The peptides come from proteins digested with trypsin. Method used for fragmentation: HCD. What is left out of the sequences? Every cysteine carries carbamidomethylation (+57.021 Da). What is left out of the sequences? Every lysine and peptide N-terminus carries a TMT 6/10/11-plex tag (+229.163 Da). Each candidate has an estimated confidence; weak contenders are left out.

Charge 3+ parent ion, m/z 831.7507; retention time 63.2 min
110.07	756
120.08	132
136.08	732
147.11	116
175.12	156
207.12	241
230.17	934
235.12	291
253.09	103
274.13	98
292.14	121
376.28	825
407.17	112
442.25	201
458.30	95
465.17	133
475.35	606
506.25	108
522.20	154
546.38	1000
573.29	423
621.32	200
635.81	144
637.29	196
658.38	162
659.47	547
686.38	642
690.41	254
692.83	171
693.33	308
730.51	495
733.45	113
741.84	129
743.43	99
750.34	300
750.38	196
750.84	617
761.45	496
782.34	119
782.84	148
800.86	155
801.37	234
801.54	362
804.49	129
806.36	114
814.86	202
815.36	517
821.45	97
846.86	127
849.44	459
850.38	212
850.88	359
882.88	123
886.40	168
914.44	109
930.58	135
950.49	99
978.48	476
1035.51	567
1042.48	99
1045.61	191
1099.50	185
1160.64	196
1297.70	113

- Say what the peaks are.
  imm. H = 110.07, imm. Y = 136.08, whole tag = 230.17, int GPH = 292.14, y1 = 376.28, int GPHD = 407.17, b2-CH4SO = 442.25, int PHDD = 465.17, y2 = 475.35, b2 = 506.25, y3 = 546.38, b3-CH4SO = 573.29, b3 = 637.29, y4 = 659.47, b4-CH4SO = 686.38, y5 = 730.51, b4 = 750.38, b11++ = 782.34, b11++ isotope = 782.84, y6 = 801.54, b12++ = 846.86, b5-CH4SO = 849.44, y7 = 930.58, b6-CH4SO = 978.48, b7-CH4SO = 1035.51, b6 = 1042.48, y8 = 1045.61, b7 = 1099.50, y9 = 1160.64, y10 = 1297.70

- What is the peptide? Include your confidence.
  M[Oxidation]EMLYEGPHDDEAAIAVK
Confidence: probable
Other candidates: MEM[Oxidation]LYEGPHDDEAAIAVK [outside chance]
The doubt is over which residue is modified.

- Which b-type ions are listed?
  b2, b3, b4, b6, b7, b11 and b12.

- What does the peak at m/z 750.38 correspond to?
  The ion b4 accounts for m/z 750.38: the first 4 residues (MEML), charge 1+.

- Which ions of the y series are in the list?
  y1, y2, y3, y4, y5, y6, y7, y8, y9 and y10.